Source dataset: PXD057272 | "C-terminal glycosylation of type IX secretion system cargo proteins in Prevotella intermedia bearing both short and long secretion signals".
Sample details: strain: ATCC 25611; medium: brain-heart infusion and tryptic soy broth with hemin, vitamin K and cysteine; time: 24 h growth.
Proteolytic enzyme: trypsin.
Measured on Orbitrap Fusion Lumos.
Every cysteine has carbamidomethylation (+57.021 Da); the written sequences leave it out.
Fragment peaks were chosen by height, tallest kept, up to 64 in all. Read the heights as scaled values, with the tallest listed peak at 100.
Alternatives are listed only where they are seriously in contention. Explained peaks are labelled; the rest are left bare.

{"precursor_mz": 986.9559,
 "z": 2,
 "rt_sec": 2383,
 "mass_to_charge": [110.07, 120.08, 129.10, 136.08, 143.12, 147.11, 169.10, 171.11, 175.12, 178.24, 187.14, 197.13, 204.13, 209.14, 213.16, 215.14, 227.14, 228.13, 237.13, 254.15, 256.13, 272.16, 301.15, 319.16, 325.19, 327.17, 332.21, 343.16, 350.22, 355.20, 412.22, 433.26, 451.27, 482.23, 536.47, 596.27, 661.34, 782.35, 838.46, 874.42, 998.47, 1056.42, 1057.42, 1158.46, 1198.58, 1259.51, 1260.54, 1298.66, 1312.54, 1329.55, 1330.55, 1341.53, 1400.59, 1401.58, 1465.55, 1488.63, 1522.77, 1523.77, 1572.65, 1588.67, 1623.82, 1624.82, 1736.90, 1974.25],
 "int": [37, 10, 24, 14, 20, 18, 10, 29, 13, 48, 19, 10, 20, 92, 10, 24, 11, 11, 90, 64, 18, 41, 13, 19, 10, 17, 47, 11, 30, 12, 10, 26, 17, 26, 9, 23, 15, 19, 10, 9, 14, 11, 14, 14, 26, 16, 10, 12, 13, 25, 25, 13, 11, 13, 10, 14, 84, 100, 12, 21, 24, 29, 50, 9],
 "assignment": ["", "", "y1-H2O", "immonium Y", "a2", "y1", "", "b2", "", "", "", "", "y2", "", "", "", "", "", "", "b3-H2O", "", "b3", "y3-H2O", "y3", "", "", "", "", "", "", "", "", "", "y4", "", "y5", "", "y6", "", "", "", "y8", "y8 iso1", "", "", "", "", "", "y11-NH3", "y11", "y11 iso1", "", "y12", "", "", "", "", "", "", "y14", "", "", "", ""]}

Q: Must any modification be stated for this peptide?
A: Nope.

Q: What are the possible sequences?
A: GITITSAATTCNWNYDGK [0.99]
Looks chimeric with: HVITPQVSLSYSPNFGAR (2+, m/z 987.01): y1 175.12, b2 237.13, b3 350.22, b4 451.27, y6 661.34, y9 998.47, y11 1198.58, y14 1522.77, y15 1623.82, y16 1736.90